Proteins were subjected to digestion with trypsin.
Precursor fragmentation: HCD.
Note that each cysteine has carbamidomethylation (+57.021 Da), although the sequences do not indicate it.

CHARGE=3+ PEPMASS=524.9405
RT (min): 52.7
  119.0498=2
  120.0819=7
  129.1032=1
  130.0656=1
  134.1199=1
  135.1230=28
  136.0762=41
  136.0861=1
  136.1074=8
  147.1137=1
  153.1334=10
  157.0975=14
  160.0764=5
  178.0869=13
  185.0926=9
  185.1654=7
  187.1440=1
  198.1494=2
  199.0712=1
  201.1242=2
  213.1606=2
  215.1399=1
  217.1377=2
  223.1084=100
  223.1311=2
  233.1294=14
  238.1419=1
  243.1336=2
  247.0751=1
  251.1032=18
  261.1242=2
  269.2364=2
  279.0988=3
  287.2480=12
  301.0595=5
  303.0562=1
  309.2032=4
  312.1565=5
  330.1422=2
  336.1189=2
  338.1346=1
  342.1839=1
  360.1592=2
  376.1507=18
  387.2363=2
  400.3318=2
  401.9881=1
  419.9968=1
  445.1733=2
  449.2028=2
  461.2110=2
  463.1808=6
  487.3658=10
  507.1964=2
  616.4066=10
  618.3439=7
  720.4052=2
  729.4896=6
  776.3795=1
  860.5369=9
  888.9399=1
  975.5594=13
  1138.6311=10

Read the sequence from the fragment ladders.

Precursor m/z 524.9405, charge 3+, neutral mass 1571.800 Da.

y series, C-terminal residue first, counted from water plus a proton (19.018):
y1 153.1334: +134.1156 = K(+6.02)
y2 287.2480: +134.1146 = K(+6.02)
y3 400.3318: +113.0838 = L/I
y4 487.3658: +87.0340 = S
y5 616.4066: +129.0408 = E
y6 729.4896: +113.0830 = L/I
y7 860.5369: +131.0473 = M
y8 975.5594: +115.0225 = D
y9 1138.6311: +163.0717 = Y
Subtracting the last y ion from MH+: 434.18 = a stretch that the mass alone does not identify

Beginning at a proton (1.007), read the b ions from the N-terminus:
b2 251.1032: +250.0959 = possibly S + Y (order not shown)
b3 338.1346: +87.0314 = S

The complement of y 1138.6311 lies 97.05 from b 338.1346: P

That gives (250.0959 Da)SPYDMLESLK[+6.0201]K[+6.0201]; these steps do not settle the rest. Each L may be isoleucine.

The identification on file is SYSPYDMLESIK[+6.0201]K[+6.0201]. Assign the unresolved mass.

The gap of 250.0959 is SY, calculated 250.095.
Whole peptide: calculated 1571.794 Da, measured 1571.800.

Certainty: confident, 99%
Ions assigned: 153.1334 (y(1)) | 287.2480 (y(2)) | 400.3318 (y(3)) | 487.3658 (y(4)) | 616.4066 (y(5)) | 729.4896 (y(6)) | 860.5369 (y(7)) | 975.5594 (y(8)) | 1138.6311 (y(9)) | 618.3439 (y(10)^2) | 251.1032 (b(2)) | 338.1346 (b(3)) | 135.1230 (y(1)-H2O) | 136.1074 (y(1)-NH3) | 269.2364 (y(2)-H2O) | 223.1084 (a(2)) | 157.0975 (internal SP-CO) | 185.0926 (internal SP) | 201.1242 (internal SI) | 215.1399 (internal LE-CO) | 233.1294 (internal PY-CO) | 243.1336 (internal LE) | 247.0751 (internal DM) | 261.1242 (internal PY) | 279.0988 (internal YD) | 360.1592 (internal DML) | 376.1507 (internal PYD) | 461.2110 (internal MLES) | 463.1808 (internal SPYD) | 136.0762 (imm Y)